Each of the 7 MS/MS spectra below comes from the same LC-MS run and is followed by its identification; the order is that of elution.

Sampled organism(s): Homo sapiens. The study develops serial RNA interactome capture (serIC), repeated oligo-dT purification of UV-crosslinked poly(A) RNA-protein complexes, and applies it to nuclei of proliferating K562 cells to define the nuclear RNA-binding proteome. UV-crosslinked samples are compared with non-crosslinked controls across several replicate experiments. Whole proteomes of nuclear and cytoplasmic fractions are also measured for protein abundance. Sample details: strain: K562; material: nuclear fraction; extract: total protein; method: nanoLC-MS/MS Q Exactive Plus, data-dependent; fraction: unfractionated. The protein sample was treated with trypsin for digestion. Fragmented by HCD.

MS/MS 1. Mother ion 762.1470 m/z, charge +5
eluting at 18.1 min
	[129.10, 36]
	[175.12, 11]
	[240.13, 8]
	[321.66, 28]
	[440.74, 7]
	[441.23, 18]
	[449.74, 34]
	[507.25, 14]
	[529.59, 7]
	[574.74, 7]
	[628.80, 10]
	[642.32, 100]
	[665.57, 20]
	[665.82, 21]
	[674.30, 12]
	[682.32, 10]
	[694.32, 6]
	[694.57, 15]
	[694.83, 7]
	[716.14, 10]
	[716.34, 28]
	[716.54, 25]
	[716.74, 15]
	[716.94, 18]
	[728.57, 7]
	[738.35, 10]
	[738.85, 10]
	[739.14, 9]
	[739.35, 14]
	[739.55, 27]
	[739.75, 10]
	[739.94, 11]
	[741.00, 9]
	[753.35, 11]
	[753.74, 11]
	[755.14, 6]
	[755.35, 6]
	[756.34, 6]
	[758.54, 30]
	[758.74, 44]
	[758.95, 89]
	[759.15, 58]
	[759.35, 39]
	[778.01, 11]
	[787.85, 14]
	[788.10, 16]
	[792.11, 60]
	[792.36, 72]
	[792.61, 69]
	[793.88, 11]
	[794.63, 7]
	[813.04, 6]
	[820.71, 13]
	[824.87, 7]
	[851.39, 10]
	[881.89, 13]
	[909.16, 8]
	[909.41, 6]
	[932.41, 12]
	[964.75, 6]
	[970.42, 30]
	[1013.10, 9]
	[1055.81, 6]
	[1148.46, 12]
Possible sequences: {"DDKC(cam)DRKDDAKKGDDGSGEKSKDQDDQKPGPSER": "90%"}
Calculated monoisotopic mass: 3805.7045 Da
Peaks accounted for:
	[129.10, 36] (?)
	[175.12, 11] (y1)
	[240.13, 8] (?)
	[321.66, 28] (y6(2+))
	[440.74, 7] (y8-18(2+))
	[441.23, 18] (y8-17(2+))
	[449.74, 34] (y8(2+))
	[507.25, 14] (y9(2+))
	[529.59, 7] (y14(3+))
	[574.74, 7] (b9(2+))
	[628.80, 10] (y11(2+))
	[642.32, 100] (y6)
	[665.57, 20] (?)
	[665.82, 21] (?)
	[674.30, 12] (b11(2+))
	[682.32, 10] (y19(3+))
	[694.32, 6] (?)
	[694.57, 15] (?)
	[694.83, 7] (?)
	[716.14, 10] (y32(5+))
	[716.34, 28] (y32(5+) iso1)
	[716.54, 25] (y32(5+) iso2)
	[716.74, 15] (y32(5+) iso3)
	[716.94, 18] (?)
	[728.57, 7] (?)
	[738.35, 10] (b12(2+))
	[738.85, 10] (b12(2+) iso1)
	[739.14, 9] (y33(5+))
	[739.35, 14] (y33(5+) iso1)
	[739.55, 27] (y33(5+) iso2)
	[739.75, 10] (y33(5+) iso3)
	[739.94, 11] (?)
	[741.00, 9] (b20(3+))
	[753.35, 11] (?)
	[753.74, 11] (?)
	[755.14, 6] (?)
	[755.35, 6] (?)
	[756.34, 6] (?)
	[758.54, 30] (precursor-18(5+))
	[758.74, 44] (precursor-17(5+))
	[758.95, 89] (precursor-17(5+) iso1)
	[759.15, 58] (precursor-17(5+) iso2)
	[759.35, 39] (precursor-17(5+) iso3)
	[778.01, 11] (y22(3+))
	[787.85, 14] (?)
	[788.10, 16] (?)
	[792.11, 60] (?)
	[792.36, 72] (?)
	[792.61, 69] (?)
	[793.88, 11] (y14(2+))
	[794.63, 7] (?)
	[813.04, 6] (?)
	[820.71, 13] (y23(3+))
	[824.87, 7] (?)
	[851.39, 10] (?)
	[881.89, 13] (b15(2+))
	[909.16, 8] (?)
	[909.41, 6] (?)
	[932.41, 12] (?)
	[964.75, 6] (?)
	[970.42, 30] (b26(3+))
	[1013.10, 9] (b27(3+))
	[1055.81, 6] (b28(3+))
	[1148.46, 12] (b9)

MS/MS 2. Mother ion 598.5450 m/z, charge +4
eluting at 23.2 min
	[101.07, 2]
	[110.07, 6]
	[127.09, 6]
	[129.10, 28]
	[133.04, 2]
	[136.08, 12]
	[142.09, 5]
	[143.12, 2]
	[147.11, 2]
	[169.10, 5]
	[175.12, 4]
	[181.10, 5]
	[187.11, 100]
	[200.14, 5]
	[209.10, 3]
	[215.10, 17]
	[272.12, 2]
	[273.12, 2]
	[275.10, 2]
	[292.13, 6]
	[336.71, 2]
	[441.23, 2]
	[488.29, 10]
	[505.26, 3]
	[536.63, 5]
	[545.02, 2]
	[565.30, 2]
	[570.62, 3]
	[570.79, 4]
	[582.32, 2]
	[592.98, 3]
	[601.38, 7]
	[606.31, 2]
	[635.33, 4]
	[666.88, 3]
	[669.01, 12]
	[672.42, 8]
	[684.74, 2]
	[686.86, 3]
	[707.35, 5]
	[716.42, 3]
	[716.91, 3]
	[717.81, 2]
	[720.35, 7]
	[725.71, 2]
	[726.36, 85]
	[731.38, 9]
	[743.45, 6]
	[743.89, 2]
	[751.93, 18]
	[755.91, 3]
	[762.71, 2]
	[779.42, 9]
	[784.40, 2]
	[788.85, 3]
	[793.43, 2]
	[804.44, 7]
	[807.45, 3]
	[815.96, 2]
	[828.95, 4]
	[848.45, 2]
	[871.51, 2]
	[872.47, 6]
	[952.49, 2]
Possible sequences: {"DVGDTC(cam)SVGKKDEEQAALGQKR": "99%"}
Calculated monoisotopic mass: 2390.1496 Da
Peaks accounted for:
	[101.07, 2] (immonium Q)
	[110.07, 6] (?)
	[127.09, 6] (?)
	[129.10, 28] (?)
	[133.04, 2] (immonium C(cam))
	[136.08, 12] (?)
	[142.09, 5] (?)
	[143.12, 2] (?)
	[147.11, 2] (?)
	[169.10, 5] (?)
	[175.12, 4] (y1)
	[181.10, 5] (?)
	[187.11, 100] (a2)
	[200.14, 5] (?)
	[209.10, 3] (?)
	[215.10, 17] (b2)
	[272.12, 2] (b3)
	[273.12, 2] (?)
	[275.10, 2] (?)
	[292.13, 6] (?)
	[336.71, 2] (y6(2+))
	[441.23, 2] (?)
	[488.29, 10] (y4)
	[505.26, 3] (?)
	[536.63, 5] (?)
	[545.02, 2] (y20(4+))
	[565.30, 2] (y10(2+))
	[570.62, 3] (?)
	[570.79, 4] (?)
	[582.32, 2] (?)
	[592.98, 3] (?)
	[601.38, 7] (y5)
	[606.31, 2] (?)
	[635.33, 4] (y17(3+))
	[666.88, 3] (?)
	[669.01, 12] (y18(3+))
	[672.42, 8] (y6)
	[684.74, 2] (?)
	[686.86, 3] (y12(2+))
	[707.35, 5] (y19(3+))
	[716.42, 3] (?)
	[716.91, 3] (?)
	[717.81, 2] (?)
	[720.35, 7] (?)
	[725.71, 2] (?)
	[726.36, 85] (y20(3+))
	[731.38, 9] (?)
	[743.45, 6] (y7)
	[743.89, 2] (?)
	[751.93, 18] (?)
	[755.91, 3] (?)
	[762.71, 2] (?)
	[779.42, 9] (y14(2+))
	[784.40, 2] (?)
	[788.85, 3] (?)
	[793.43, 2] (?)
	[804.44, 7] (?)
	[807.45, 3] (?)
	[815.96, 2] (?)
	[828.95, 4] (y15(2+))
	[848.45, 2] (?)
	[871.51, 2] (y8)
	[872.47, 6] (y16(2+))
	[952.49, 2] (y17(2+))

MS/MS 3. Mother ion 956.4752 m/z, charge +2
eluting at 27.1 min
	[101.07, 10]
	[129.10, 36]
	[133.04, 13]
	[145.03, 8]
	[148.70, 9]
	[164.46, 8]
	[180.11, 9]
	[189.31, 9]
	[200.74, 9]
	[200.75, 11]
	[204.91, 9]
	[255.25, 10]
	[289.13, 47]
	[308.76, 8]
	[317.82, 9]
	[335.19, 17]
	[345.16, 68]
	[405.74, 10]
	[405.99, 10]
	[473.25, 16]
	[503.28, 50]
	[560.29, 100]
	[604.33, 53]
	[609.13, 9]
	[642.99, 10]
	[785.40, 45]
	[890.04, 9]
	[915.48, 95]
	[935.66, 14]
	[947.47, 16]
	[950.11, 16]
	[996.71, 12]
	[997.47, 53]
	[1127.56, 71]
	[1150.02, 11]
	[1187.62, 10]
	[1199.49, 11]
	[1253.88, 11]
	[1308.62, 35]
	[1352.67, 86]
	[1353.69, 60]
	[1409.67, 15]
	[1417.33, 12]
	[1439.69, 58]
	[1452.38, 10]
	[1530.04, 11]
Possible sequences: {"IAC(cam)KSPQPDPVDTPASTK": "90%"}
Calculated monoisotopic mass: 1910.9408 Da
Peaks accounted for:
	[101.07, 10] (immonium Q)
	[129.10, 36] (y1-18)
	[133.04, 13] (immonium C(cam))
	[145.03, 8] (?)
	[148.70, 9] (?)
	[164.46, 8] (?)
	[180.11, 9] (?)
	[189.31, 9] (?)
	[200.74, 9] (?)
	[200.75, 11] (?)
	[204.91, 9] (?)
	[255.25, 10] (?)
	[289.13, 47] (internal C(cam)K)
	[308.76, 8] (?)
	[317.82, 9] (?)
	[335.19, 17] (y3)
	[345.16, 68] (b3)
	[405.74, 10] (?)
	[405.99, 10] (?)
	[473.25, 16] (b4)
	[503.28, 50] (y5)
	[560.29, 100] (b5)
	[604.33, 53] (y6)
	[609.13, 9] (?)
	[642.99, 10] (?)
	[785.40, 45] (b7)
	[890.04, 9] (?)
	[915.48, 95] (y9)
	[935.66, 14] (?)
	[947.47, 16] (precursor-18(2+))
	[950.11, 16] (?)
	[996.71, 12] (?)
	[997.47, 53] (b9)
	[1127.56, 71] (y11)
	[1150.02, 11] (?)
	[1187.62, 10] (?)
	[1199.49, 11] (?)
	[1253.88, 11] (?)
	[1308.62, 35] (b12)
	[1352.67, 86] (y13)
	[1353.69, 60] (?)
	[1409.67, 15] (b13)
	[1417.33, 12] (?)
	[1439.69, 58] (y14)
	[1452.38, 10] (?)
	[1530.04, 11] (?)

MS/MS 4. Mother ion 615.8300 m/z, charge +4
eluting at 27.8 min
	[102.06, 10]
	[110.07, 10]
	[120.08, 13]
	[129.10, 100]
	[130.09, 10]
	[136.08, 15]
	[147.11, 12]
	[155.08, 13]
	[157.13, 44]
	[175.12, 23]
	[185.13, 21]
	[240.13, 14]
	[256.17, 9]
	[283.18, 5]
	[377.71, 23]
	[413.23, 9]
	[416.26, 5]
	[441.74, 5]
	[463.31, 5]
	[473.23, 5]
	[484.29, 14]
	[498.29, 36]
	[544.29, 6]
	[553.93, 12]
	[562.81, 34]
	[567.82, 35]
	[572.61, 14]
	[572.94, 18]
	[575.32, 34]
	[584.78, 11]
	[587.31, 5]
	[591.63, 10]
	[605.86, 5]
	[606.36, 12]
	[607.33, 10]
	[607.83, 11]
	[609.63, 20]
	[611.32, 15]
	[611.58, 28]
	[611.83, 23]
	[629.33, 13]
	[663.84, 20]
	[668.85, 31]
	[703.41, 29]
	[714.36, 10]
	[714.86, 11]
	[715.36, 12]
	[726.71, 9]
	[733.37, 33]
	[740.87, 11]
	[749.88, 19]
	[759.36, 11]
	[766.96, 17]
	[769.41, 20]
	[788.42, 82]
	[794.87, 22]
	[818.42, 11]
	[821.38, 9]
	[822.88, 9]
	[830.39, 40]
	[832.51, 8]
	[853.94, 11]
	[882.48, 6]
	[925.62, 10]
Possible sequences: {"PGKLRSDAGLESDTAMKKGETLR": "99%"}
Calculated monoisotopic mass: 2459.2802 Da
Peaks accounted for:
	[102.06, 10] (immonium E)
	[110.07, 10] (?)
	[120.08, 13] (?)
	[129.10, 100] (?)
	[130.09, 10] (?)
	[136.08, 15] (?)
	[147.11, 12] (?)
	[155.08, 13] (b2)
	[157.13, 44] (?)
	[175.12, 23] (y1)
	[185.13, 21] (?)
	[240.13, 14] (?)
	[256.17, 9] (?)
	[283.18, 5] (b3)
	[377.71, 23] (b7(2+))
	[413.23, 9] (b8(2+))
	[416.26, 5] (y7(2+))
	[441.74, 5] (b9(2+))
	[463.31, 5] (?)
	[473.23, 5] (?)
	[484.29, 14] (?)
	[498.29, 36] (b10(2+))
	[544.29, 6] (?)
	[553.93, 12] (?)
	[562.81, 34] (b11(2+))
	[567.82, 35] (y10(2+))
	[572.61, 14] (?)
	[572.94, 18] (?)
	[575.32, 34] (y5)
	[584.78, 11] (?)
	[587.31, 5] (?)
	[591.63, 10] (?)
	[605.86, 5] (?)
	[606.36, 12] (?)
	[607.33, 10] (?)
	[607.83, 11] (?)
	[609.63, 20] (?)
	[611.32, 15] (precursor-18(4+))
	[611.58, 28] (precursor-17(4+))
	[611.83, 23] (precursor-17(4+) iso1)
	[629.33, 13] (b18(3+))
	[663.84, 20] (b13(2+))
	[668.85, 31] (y12(2+))
	[703.41, 29] (y6)
	[714.36, 10] (b14(2+))
	[714.86, 11] (b14(2+) iso1)
	[715.36, 12] (b14(2+) iso2)
	[726.71, 9] (y20(3+))
	[733.37, 33] (y13(2+))
	[740.87, 11] (b15-18(2+))
	[749.88, 19] (b15(2+))
	[759.36, 11] (?)
	[766.96, 17] (?)
	[769.41, 20] (y21(3+))
	[788.42, 82] (y22(3+))
	[794.87, 22] (?)
	[818.42, 11] (y15(2+))
	[821.38, 9] (?)
	[822.88, 9] (?)
	[830.39, 40] (?)
	[832.51, 8] (?)
	[853.94, 11] (y16(2+))
	[882.48, 6] (b9)
	[925.62, 10] (?)

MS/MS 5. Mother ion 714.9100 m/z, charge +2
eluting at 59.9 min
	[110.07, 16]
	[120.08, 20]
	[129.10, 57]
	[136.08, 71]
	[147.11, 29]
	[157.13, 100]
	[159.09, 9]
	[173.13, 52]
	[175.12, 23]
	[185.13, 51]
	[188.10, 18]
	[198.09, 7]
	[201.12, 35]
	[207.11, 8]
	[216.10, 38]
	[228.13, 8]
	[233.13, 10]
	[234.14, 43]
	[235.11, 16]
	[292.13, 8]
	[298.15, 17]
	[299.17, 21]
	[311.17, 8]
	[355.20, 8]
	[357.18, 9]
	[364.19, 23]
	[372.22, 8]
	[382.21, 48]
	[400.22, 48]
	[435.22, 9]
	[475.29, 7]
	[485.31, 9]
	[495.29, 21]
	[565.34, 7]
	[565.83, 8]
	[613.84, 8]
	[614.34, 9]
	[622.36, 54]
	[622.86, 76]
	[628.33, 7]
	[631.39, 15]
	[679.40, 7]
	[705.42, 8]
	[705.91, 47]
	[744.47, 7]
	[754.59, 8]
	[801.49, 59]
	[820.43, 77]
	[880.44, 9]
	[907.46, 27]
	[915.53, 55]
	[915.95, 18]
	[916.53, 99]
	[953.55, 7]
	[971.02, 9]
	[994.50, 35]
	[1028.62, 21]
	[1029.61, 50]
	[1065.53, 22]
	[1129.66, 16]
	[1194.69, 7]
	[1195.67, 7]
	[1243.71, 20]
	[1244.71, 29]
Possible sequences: {"AINTLN(deam)GLRLQSK": "90%", "AINTLNGLRLQSK as its M+1 isotope": "10%"}
Calculated monoisotopic mass: 1427.8096 Da
Peaks accounted for for the leading candidate:
	[110.07, 16] (?)
	[120.08, 20] (?)
	[129.10, 57] (y1-18)
	[136.08, 71] (?)
	[147.11, 29] (y1)
	[157.13, 100] (a2)
	[159.09, 9] (?)
	[173.13, 52] (?)
	[175.12, 23] (?)
	[185.13, 51] (b2)
	[188.10, 18] (internal NT-28)
	[198.09, 7] (internal NT-18)
	[201.12, 35] (?)
	[207.11, 8] (?)
	[216.10, 38] (internal NT)
	[228.13, 8] (internal IN)
	[233.13, 10] (?)
	[234.14, 43] (y2)
	[235.11, 16] (?)
	[292.13, 8] (?)
	[298.15, 17] (?)
	[299.17, 21] (b3)
	[311.17, 8] (?)
	[355.20, 8] (?)
	[357.18, 9] (?)
	[364.19, 23] (?)
	[372.22, 8] (a4)
	[382.21, 48] (b4-18)
	[400.22, 48] (b4)
	[435.22, 9] (?)
	[475.29, 7] (y4)
	[485.31, 9] (?)
	[495.29, 21] (b5-18)
	[565.34, 7] (?)
	[565.83, 8] (y10(2+))
	[613.84, 8] (y11-18(2+))
	[614.34, 9] (y11-17(2+))
	[622.36, 54] (?)
	[622.86, 76] (y11(2+))
	[628.33, 7] (b6)
	[631.39, 15] (y5)
	[679.40, 7] (y12(2+))
	[705.42, 8] (?)
	[705.91, 47] (precursor-18(2+))
	[744.47, 7] (y6)
	[754.59, 8] (?)
	[801.49, 59] (y7)
	[820.43, 77] (?)
	[880.44, 9] (?)
	[907.46, 27] (?)
	[915.53, 55] (?)
	[915.95, 18] (?)
	[916.53, 99] (y8)
	[953.55, 7] (?)
	[971.02, 9] (?)
	[994.50, 35] (?)
	[1028.62, 21] (?)
	[1029.61, 50] (y9)
	[1065.53, 22] (?)
	[1129.66, 16] (?)
	[1194.69, 7] (?)
	[1195.67, 7] (b11)
	[1243.71, 20] (?)
	[1244.71, 29] (y11)

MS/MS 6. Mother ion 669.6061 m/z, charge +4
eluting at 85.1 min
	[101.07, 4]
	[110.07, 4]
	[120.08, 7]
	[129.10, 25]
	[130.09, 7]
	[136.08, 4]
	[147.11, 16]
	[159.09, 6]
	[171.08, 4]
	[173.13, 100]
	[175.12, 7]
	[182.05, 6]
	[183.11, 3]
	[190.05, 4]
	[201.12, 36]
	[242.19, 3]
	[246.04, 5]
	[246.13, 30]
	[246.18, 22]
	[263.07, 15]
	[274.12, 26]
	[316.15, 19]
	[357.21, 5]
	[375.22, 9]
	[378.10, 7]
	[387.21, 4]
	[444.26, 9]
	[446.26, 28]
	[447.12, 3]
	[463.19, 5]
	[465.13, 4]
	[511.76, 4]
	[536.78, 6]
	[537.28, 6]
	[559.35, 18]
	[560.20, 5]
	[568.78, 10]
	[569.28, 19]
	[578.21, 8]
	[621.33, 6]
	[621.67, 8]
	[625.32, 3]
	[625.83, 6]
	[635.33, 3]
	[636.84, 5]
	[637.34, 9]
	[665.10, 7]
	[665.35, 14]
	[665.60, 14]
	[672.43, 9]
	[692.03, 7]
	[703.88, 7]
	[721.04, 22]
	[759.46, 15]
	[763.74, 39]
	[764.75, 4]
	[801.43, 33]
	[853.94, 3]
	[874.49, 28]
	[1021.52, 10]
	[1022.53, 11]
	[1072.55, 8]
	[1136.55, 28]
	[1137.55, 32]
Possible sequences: {"C(cam)LIKSPDRLADINYEGRLEAVSR": "90%"}
Calculated monoisotopic mass: 2674.3861 Da
Peaks accounted for:
	[101.07, 4] (?)
	[110.07, 4] (?)
	[120.08, 7] (?)
	[129.10, 25] (?)
	[130.09, 7] (?)
	[136.08, 4] (immonium Y)
	[147.11, 16] (?)
	[159.09, 6] (?)
	[171.08, 4] (?)
	[173.13, 100] (?)
	[175.12, 7] (y1)
	[182.05, 6] (?)
	[183.11, 3] (?)
	[190.05, 4] (?)
	[201.12, 36] (?)
	[242.19, 3] (?)
	[246.04, 5] (?)
	[246.13, 30] (a2)
	[246.18, 22] (?)
	[263.07, 15] (?)
	[274.12, 26] (b2)
	[316.15, 19] (?)
	[357.21, 5] (?)
	[375.22, 9] (?)
	[378.10, 7] (?)
	[387.21, 4] (b3)
	[444.26, 9] (y8(2+))
	[446.26, 28] (?)
	[447.12, 3] (?)
	[463.19, 5] (?)
	[465.13, 4] (?)
	[511.76, 4] (?)
	[536.78, 6] (?)
	[537.28, 6] (?)
	[559.35, 18] (?)
	[560.20, 5] (?)
	[568.78, 10] (?)
	[569.28, 19] (?)
	[578.21, 8] (?)
	[621.33, 6] (y16(3+))
	[621.67, 8] (y16(3+) iso1)
	[625.32, 3] (?)
	[625.83, 6] (?)
	[635.33, 3] (b11(2+))
	[636.84, 5] (?)
	[637.34, 9] (?)
	[665.10, 7] (precursor-18(4+))
	[665.35, 14] (precursor-17(4+))
	[665.60, 14] (precursor-17(4+) iso1)
	[672.43, 9] (?)
	[692.03, 7] (y18(3+))
	[703.88, 7] (y12(2+))
	[721.04, 22] (y19(3+))
	[759.46, 15] (?)
	[763.74, 39] (y20(3+))
	[764.75, 4] (?)
	[801.43, 33] (y21(3+))
	[853.94, 3] (?)
	[874.49, 28] (?)
	[1021.52, 10] (?)
	[1022.53, 11] (?)
	[1072.55, 8] (?)
	[1136.55, 28] (?)
	[1137.55, 32] (?)

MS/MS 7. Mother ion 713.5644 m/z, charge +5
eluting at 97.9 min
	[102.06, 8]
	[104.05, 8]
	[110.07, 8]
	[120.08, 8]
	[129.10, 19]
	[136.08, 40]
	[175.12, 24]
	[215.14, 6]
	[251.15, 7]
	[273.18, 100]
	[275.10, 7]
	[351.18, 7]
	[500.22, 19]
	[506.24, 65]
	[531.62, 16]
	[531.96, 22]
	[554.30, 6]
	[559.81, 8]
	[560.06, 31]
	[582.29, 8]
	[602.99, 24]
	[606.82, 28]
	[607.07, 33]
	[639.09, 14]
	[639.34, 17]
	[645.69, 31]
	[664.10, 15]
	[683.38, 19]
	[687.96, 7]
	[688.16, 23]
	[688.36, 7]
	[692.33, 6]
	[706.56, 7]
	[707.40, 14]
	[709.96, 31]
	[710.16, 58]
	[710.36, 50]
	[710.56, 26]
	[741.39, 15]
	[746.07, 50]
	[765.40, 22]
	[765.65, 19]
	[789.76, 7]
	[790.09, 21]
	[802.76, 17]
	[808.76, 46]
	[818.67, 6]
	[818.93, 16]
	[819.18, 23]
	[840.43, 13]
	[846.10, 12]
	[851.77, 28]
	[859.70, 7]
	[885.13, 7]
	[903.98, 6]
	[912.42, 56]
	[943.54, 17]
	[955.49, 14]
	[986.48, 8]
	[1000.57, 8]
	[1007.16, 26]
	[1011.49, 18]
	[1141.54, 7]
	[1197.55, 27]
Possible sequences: {"(ac)-SYGRPPPDVEGMTSLKVDNLTYRTSPDTLRR": "90%"}
Calculated monoisotopic mass: 3562.7838 Da
Peaks accounted for:
	[102.06, 8] (a1)
	[104.05, 8] (immonium M)
	[110.07, 8] (?)
	[120.08, 8] (?)
	[129.10, 19] (?)
	[136.08, 40] (immonium Y)
	[175.12, 24] (y1)
	[215.14, 6] (internal LT)
	[251.15, 7] (?)
	[273.18, 100] (y4(2+))
	[275.10, 7] (b2-18)
	[351.18, 7] (?)
	[500.22, 19] (?)
	[506.24, 65] (b4)
	[531.62, 16] (y13(3+))
	[531.96, 22] (y13(3+) iso1)
	[554.30, 6] (?)
	[559.81, 8] (?)
	[560.06, 31] (?)
	[582.29, 8] (?)
	[602.99, 24] (y15(3+))
	[606.82, 28] (?)
	[607.07, 33] (?)
	[639.09, 14] (?)
	[639.34, 17] (?)
	[645.69, 31] (y16(3+))
	[664.10, 15] (?)
	[683.38, 19] (y17(3+))
	[687.96, 7] (?)
	[688.16, 23] (?)
	[688.36, 7] (?)
	[692.33, 6] (?)
	[706.56, 7] (?)
	[707.40, 14] (?)
	[709.96, 31] (precursor-18(5+))
	[710.16, 58] (precursor-17(5+))
	[710.36, 50] (precursor-17(5+) iso1)
	[710.56, 26] (precursor-17(5+) iso2)
	[741.39, 15] (?)
	[746.07, 50] (y19(3+))
	[765.40, 22] (?)
	[765.65, 19] (?)
	[789.76, 7] (y20(3+))
	[790.09, 21] (?)
	[802.76, 17] (?)
	[808.76, 46] (y21(3+))
	[818.67, 6] (?)
	[818.93, 16] (?)
	[819.18, 23] (?)
	[840.43, 13] (?)
	[846.10, 12] (?)
	[851.77, 28] (y22(3+))
	[859.70, 7] (?)
	[885.13, 7] (?)
	[903.98, 6] (y15(2+))
	[912.42, 56] (b8)
	[943.54, 17] (?)
	[955.49, 14] (y25(3+))
	[986.48, 8] (b18(2+))
	[1000.57, 8] (?)
	[1007.16, 26] (b27(3+))
	[1011.49, 18] (b9)
	[1141.54, 7] (?)
	[1197.55, 27] (b11)